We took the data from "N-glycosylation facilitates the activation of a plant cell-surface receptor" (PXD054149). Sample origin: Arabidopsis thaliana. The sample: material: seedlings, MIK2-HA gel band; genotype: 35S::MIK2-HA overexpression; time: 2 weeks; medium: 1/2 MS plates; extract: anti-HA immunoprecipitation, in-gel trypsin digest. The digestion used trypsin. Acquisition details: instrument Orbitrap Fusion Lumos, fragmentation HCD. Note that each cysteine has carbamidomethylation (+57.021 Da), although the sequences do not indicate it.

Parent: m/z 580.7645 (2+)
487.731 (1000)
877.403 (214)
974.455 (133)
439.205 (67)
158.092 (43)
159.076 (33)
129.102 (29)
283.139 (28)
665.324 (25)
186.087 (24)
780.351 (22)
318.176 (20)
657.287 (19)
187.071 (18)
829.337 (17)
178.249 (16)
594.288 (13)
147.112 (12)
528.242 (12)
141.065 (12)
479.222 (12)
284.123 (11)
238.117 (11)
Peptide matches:
1. N(deam)APPDAFEGNK (confidence 95%)
Monoisotopic mass: 1159.5146 Da
Measured neutral mass: 1159.514 Da
Order not shown by the fragments: N1-A2, F7-E8, G9-N10
Fragment matches: y1-H2O 129.10, y1 147.11, a2 159.08, b2 187.07, b3 284.12, y3 318.18, y8++ 439.21, y9-NH3++ 479.22, y9++ 487.73, internal PPDAF 528.24, y5 594.29, internal PPDAFE 657.29, y6 665.32, y7 780.35, y8 877.40, y9 974.46